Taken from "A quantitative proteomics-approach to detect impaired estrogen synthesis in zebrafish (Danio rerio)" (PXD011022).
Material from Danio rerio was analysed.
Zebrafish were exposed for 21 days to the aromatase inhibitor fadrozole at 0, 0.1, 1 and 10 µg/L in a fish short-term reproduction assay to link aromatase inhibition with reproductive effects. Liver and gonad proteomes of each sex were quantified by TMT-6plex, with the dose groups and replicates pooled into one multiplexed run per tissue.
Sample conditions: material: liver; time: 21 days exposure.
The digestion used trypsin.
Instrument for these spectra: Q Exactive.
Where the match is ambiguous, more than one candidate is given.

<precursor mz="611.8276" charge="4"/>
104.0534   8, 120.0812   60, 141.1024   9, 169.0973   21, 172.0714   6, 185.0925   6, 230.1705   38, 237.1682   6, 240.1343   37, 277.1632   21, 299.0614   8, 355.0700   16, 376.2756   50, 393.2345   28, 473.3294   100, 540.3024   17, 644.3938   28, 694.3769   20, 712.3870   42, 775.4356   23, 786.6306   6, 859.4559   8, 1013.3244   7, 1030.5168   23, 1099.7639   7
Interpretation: [+229.1629]-YFATFGNLSSPAAIMGNPK[+229.1629], high
Monoisotopic mass: 2443.2975 Da
Error: -6.6 ppm
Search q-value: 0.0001
Fragment matches: immonium M (104.0534), immonium F (120.0812), int(PA-CO) (141.1024), int(PA) (169.0973), int(GN) (172.0714), int(SP) (185.0925), tag ion (230.1705), y(2)++ (237.1682), int(PAA) (240.1343), y(1)+ (376.2756), b(1)+ (393.2345), y(2)+ (473.3294), b(2)+ (540.3024), y(4)+ (644.3938), b(4)-H2O+ (694.3769), b(4)+ (712.3870), y(5)+ (775.4356), b(5)+ (859.4559), b(7)+ (1030.5168)